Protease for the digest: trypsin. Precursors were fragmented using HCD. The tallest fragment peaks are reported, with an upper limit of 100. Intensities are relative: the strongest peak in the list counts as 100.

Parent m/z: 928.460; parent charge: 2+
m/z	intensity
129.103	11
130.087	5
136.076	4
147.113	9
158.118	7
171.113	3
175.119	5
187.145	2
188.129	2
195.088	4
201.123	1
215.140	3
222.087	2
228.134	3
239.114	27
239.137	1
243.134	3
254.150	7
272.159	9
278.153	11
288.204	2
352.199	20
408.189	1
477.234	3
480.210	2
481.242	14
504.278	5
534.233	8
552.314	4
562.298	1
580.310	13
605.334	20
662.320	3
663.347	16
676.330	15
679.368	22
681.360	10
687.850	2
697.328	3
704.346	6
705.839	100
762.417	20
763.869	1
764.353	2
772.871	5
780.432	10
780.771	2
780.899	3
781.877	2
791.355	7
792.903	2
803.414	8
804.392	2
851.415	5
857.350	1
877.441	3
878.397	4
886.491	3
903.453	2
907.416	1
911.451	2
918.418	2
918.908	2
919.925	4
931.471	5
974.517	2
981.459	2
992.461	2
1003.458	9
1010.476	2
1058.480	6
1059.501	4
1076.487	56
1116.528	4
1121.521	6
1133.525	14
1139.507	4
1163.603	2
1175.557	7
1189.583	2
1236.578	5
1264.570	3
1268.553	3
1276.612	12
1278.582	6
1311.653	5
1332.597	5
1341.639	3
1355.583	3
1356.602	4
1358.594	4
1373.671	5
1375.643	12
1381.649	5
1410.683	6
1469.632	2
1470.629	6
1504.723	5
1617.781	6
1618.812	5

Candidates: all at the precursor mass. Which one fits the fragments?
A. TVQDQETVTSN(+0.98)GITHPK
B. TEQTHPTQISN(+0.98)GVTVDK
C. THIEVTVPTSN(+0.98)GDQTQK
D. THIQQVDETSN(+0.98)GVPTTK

The peptide is THIEVTVPTSN(+0.98)GDQTQK (C). Per candidate, the matched b and y ions number 3 for A, 1 for B, 16 for C and 6 for D.

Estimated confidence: 90%
Ions assigned:
* 1076.487 = y10+
* 239.114 = b2+
* 352.199 = b3+
* 762.417 = b7-H2O+
* 663.347 = b6-H2O+
* 676.330 = y6+
* 481.242 = b4+
* 580.310 = b5+
* 1276.612 = y12+
* 129.103 = y1-H2O+
* 681.360 = b6+
* 780.432 = b7+
* 147.113 = y1+
* 1175.557 = y11+
* 791.355 = y7+
* 1058.480 = y10-H2O+
* 1617.781 = y15+
* 130.087 = y1-NH3+
* 504.278 = y4+
* 1504.723 = y14+
* 878.397 = y8+
* 552.314 = a5+
* 562.298 = b5-H2O+